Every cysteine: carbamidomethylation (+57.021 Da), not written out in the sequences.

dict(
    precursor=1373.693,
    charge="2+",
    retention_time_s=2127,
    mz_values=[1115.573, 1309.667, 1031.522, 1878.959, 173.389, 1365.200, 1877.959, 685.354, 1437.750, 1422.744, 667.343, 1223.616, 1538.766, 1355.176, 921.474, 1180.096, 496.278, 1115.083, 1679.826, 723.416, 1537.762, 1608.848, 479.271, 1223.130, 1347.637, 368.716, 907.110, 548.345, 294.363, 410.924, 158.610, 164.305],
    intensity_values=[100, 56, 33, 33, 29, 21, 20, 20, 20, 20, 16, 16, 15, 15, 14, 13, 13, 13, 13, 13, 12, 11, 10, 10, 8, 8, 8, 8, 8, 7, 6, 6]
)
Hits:
  TSLSQPAPSPTAAN[Deamidated]LPDTTTAGAVSVYK (good)
Modifications: deamidation on N14; Elemental formula: C119H192N30O44; Theoretical neutral mass: 2745.3709 Da; Explained intensity: 70%; Cleavages seen: 10 of 27; Protein: Periplasmic oligopeptide-binding protein (oppA, A0A0D8FXN5); Position in protein: 215-242; Protein's organism: Ferrimicrobium acidiphilum
Fragment assignments:
y4 496.278
y7 723.416
y13 1309.667
y14 1422.744
y15 1537.762
y17 1679.826
y19 1877.959
y21(2+) 1031.522
y23(2+) 1115.573
y25(2+) 1223.130
b7 685.354
b15 1437.750
b7-H2O 667.343
precursor-NH3(2+) 1365.200
y15 M+1 1538.766
y19 M+1 1878.959

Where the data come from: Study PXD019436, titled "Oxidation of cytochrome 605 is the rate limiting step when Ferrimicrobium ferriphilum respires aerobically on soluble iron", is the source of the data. The sample material stems from Ferrimicrobium acidiphilum DSM 19497. Proteolysis: trypsin. Tandem mass spectra were obtained on Orbitrap Fusion by means of HCD fragmentation.